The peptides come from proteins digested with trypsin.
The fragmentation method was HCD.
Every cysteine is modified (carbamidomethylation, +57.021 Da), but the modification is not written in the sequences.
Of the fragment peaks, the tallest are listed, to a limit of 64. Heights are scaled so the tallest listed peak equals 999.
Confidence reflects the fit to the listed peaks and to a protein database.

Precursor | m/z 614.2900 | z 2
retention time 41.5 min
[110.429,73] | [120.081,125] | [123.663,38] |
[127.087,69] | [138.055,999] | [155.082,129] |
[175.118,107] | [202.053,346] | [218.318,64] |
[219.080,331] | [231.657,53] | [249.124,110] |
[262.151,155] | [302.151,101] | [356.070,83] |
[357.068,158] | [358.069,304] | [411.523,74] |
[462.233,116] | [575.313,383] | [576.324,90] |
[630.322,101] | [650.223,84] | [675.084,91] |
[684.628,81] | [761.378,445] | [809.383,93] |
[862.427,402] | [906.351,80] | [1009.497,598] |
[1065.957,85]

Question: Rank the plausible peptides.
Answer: AM[Oxidation]FTGELAESR
Match probability: 99%

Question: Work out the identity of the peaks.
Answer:
m/z 120.081: Imm-F
m/z 155.082: b2-CH4SO
m/z 175.118: y1
m/z 219.080: b2
m/z 249.124: internal-FT
m/z 262.151: y2
m/z 302.151: b3-CH4SO
m/z 462.233: y4
m/z 575.313: y5
m/z 761.378: y7
m/z 862.427: y8
m/z 1009.497: y9

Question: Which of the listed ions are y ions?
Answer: y1, y2, y4, y5, y7, y8 and y9.

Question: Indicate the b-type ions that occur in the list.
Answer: b2.

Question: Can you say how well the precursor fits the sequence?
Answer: From the calculated m/z, 614.2873, an error of +4.3 ppm follows.